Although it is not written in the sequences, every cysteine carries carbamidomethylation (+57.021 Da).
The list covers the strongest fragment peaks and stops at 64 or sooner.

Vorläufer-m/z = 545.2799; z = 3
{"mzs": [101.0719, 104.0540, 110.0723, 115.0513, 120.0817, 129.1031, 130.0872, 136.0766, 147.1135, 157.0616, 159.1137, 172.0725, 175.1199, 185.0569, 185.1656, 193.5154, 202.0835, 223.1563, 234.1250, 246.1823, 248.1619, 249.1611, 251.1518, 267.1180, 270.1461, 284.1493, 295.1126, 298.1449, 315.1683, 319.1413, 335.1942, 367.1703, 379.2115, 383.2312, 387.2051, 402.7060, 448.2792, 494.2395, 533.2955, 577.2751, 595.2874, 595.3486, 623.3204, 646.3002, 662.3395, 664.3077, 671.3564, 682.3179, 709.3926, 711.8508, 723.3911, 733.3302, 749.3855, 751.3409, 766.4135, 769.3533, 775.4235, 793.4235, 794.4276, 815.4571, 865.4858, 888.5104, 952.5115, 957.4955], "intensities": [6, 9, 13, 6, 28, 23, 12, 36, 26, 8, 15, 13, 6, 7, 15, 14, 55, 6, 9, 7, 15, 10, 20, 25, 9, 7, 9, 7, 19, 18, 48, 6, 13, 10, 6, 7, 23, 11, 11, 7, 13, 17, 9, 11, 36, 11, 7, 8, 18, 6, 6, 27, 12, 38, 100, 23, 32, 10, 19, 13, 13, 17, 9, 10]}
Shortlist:
#1 LHQDTSSVGNFISTK (prob. 99%)
Modifications: none; Formula: C70H112N20O25; Precursor mass error: +4.4 ppm; Matched intensity: 52%; Backbone bonds with an ion: 13 of 14; Neutral mass: 1632.818 Da; Residues the ladder does not order: L1-H2
Fragment assignments:
y1: 147.1135
y2: 248.1619
y3: 335.1942
y4: 448.2792
y5: 595.3486
y6: 709.3926
y7: 766.4135
y8: 865.4858
y9: 952.5115
b2: 251.1518
b3: 379.2115
b4: 494.2395
b5: 595.2874
b5++: 298.1449
b6: 682.3179
b7: 769.3533
y1-H2O: 129.1031
y1-NH3: 130.0872
y7-NH3: 749.3855
b5-H2O: 577.2751
b6-H2O: 664.3077
b7-H2O: 751.3409
a2: 223.1563
int GN: 172.0725
int GNF: 319.1413
immonium Q: 101.0719
immonium H: 110.0723
immonium F: 120.0817

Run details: Organism(s): Homo sapiens. Experimental condition: material: saliva; clinical group: healthy; fraction: 3. Digested with trypsin. Peptide fragmentation: HCD.